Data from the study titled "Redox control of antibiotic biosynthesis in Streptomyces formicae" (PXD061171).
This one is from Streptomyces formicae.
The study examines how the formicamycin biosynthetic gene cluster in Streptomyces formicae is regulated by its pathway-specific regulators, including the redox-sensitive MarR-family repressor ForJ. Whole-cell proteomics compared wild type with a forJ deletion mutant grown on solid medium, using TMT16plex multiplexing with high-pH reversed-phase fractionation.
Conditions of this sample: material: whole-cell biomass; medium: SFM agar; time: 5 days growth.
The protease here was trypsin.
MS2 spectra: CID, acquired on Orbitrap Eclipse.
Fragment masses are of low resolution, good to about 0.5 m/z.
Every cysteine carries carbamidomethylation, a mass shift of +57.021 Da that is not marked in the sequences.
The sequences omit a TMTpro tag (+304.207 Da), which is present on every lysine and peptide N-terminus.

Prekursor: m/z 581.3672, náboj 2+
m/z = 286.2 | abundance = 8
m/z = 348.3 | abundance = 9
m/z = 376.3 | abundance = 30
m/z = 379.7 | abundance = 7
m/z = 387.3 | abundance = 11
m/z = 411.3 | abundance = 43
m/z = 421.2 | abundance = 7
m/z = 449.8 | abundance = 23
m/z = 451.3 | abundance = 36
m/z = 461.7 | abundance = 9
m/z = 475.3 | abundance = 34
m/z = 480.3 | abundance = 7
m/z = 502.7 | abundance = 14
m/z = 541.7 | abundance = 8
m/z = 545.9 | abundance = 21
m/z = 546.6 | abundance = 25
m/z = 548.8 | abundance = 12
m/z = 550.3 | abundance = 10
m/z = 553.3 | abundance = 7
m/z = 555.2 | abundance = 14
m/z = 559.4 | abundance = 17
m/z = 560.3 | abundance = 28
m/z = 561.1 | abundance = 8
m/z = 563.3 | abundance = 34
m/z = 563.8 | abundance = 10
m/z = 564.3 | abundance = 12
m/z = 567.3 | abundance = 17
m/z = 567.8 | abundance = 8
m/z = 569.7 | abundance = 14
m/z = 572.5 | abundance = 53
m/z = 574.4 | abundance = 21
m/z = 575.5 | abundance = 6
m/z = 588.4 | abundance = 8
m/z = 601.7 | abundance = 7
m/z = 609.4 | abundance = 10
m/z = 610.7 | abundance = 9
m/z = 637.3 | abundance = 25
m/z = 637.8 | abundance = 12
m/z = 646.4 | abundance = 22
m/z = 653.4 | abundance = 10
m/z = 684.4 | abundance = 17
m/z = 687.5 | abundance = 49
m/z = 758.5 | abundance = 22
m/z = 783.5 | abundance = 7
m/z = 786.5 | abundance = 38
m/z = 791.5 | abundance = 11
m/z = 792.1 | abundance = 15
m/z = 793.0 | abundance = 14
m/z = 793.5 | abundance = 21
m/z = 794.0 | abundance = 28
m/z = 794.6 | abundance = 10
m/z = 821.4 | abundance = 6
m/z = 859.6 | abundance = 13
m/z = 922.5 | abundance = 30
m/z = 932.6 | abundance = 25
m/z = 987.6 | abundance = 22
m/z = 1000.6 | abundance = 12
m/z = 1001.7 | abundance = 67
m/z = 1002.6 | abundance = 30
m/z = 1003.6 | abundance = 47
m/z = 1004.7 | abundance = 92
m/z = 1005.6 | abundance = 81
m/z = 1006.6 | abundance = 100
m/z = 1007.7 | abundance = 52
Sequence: AVVLATGAR, 0.99
Mods: only the fixed ones | Protein: Sarcosine oxidase alpha subunit (KY5_7305, A0A291QLI4) | Protein positions: 104-112 | Protein's organism: Streptomyces formicae | Observed mass: 1160.720 Da | Order taken from the database: L4-A5, G7-A8
Peaks accounted for: precursor-18^2 (572.5), y7 (687.5), y8 (786.5), b2 or y5 (475.3), b1 (376.3), b8 (987.6), b5 (758.5), b3 (574.4), b6 (859.6), y4-17 (387.3), a1 (348.3), y6 (588.4), y3-17 (286.2), b3 M+1 (575.5)